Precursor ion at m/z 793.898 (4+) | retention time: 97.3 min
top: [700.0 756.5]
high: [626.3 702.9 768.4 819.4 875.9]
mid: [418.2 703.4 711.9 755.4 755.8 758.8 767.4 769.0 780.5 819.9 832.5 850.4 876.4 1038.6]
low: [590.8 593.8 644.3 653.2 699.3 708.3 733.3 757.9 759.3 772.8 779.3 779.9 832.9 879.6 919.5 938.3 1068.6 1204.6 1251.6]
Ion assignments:
779.3 y7
850.4 y8
755.4 y14 2+
819.4 y16 2+
875.9 y17 2+
1038.6 b6
768.4 b11 2+
919.5 b5-H2O
1204.6 b8-H2O
Best hit: (tmtpro)-IEQFDTPSTVLGAPANDYVADFVGADR
Reliability: very likely, 90%
Other contenders: none
PTMs: a TMTpro tag on the N-terminus
Formula: C135[13C]7H215N33[15N]2O47
Calculated monoisotopic mass: 3171.5685 Da
Matched intensity: 20%
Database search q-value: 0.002
Protein match: ABC-type quaternary amine transporter (KY5_4461c, A0A291QCP8)
Species: Streptomyces formicae

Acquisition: Species sampled: Streptomyces formicae. The sample: material: whole-cell biomass; medium: SFM agar; time: 5 days growth. The proteins had been digested by trypsin. The fragmentation method was CID, and the measurements were made on Orbitrap Eclipse. The fragment scans are low resolution (about ±0.5 m/z).